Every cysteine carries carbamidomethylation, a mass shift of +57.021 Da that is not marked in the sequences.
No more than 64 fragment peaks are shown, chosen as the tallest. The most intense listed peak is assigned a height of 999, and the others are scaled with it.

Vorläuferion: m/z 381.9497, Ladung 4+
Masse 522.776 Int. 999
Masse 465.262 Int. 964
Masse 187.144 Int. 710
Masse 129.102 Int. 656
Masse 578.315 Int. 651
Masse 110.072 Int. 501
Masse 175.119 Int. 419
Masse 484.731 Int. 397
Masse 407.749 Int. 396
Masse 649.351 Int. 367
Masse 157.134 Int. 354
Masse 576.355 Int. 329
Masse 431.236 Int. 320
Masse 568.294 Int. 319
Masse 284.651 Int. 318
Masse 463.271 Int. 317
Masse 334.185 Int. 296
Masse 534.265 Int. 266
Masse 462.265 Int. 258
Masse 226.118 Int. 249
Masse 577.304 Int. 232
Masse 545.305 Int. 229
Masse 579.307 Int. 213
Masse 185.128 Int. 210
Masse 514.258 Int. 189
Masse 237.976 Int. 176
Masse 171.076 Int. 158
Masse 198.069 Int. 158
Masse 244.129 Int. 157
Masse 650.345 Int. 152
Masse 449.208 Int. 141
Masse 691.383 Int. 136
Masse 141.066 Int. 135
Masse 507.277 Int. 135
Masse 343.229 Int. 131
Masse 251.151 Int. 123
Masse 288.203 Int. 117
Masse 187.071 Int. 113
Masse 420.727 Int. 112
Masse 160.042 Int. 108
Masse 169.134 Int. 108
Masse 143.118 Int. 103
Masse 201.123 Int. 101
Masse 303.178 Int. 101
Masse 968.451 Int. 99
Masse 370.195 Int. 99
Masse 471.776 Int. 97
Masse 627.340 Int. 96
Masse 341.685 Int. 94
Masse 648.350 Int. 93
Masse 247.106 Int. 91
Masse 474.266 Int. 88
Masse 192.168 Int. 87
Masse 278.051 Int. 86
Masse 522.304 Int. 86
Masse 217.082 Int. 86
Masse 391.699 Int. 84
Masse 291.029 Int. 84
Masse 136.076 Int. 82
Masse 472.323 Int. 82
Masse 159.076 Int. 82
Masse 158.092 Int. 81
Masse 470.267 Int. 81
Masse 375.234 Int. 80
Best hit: TIDKVADDVHQQR
Reliability: firm, 99%
Competing matches: -
Modifications: none; Precursor error: +0.3 ppm; Share of listed intensity explained: 28%; Bonds covered: 9 of 12; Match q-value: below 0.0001; Species: Pseudomonas aeruginosa
Annotation:
  110.07 Imm-H
  158.09 y1-17
  175.12 y1
  187.14 a2
  284.65 y4^2+
  303.18 y2
  334.19 y5^2+
  391.70 y6^2+
  431.24 y3
  449.21 y7^2+
  484.73 y8^2+
  534.27 y9^2+
  568.29 y4
  968.45 y8

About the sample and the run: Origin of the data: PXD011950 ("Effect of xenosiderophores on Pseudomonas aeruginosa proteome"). The analysed material came from Pseudomonas aeruginosa PAO1. Conditions of this sample: strain: PAO1; material: cell lysate; medium: iron-starvation medium. The protease here was trypsin. Recorded on Q Exactive.